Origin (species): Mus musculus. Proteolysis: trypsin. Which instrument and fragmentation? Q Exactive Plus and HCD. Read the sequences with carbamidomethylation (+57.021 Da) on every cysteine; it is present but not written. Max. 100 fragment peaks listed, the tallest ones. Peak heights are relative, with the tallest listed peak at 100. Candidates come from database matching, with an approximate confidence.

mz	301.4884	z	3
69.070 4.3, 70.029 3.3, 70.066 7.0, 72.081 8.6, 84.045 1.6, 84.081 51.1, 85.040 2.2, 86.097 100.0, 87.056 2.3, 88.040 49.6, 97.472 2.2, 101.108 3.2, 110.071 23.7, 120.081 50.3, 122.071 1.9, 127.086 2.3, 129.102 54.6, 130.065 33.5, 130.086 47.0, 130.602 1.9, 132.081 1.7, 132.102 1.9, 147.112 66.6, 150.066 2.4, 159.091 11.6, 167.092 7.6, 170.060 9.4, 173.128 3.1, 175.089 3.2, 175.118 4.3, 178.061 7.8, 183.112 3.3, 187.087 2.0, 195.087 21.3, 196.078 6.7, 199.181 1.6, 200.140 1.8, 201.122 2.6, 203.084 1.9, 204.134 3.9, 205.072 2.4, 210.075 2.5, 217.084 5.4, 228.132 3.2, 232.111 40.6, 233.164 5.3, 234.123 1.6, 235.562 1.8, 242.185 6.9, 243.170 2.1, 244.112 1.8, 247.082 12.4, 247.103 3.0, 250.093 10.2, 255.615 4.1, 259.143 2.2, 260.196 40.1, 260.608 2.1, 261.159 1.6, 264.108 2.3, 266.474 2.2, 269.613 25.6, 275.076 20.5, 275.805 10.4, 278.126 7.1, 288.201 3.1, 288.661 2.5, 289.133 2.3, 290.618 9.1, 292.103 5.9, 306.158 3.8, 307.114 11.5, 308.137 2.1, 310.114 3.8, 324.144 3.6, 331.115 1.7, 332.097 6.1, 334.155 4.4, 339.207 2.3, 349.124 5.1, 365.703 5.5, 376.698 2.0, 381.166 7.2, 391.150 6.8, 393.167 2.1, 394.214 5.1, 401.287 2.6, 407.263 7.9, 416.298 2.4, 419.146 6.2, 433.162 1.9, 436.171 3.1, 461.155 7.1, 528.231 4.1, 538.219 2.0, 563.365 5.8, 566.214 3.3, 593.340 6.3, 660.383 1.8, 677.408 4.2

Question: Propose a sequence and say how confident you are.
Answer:
  DGHWFLK, probability 99%

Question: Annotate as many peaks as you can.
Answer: 147.11 is y1+, 260.20 is y2+, 130.60 is y2++, 407.26 is y3+, 204.13 is y3++, 593.34 is y4+, 365.70 is y5++, 394.21 is y6++, 310.11 is b3+, 129.10 is y1-H2O+, 130.09 is y1-NH3+, 242.19 is y2-H2O+, 243.17 is y2-NH3+, 288.66 is y4-NH3++, 292.10 is b3-H2O+, 88.04 is a1+, 167.09 is int(GH-CO), 195.09 is int(GH), 233.16 is int(FL-CO), 261.16 is int(FL), 306.16 is int(WF-CO), 324.14 is int(HW), 334.16 is int(WF), 381.17 is int(GHW), 528.23 is int(GHWF), 84.08 is imm(K-NH3), 86.10 is imm(L/I), 101.11 is imm(K), 110.07 is imm(H), 120.08 is imm(F), 159.09 is imm(W)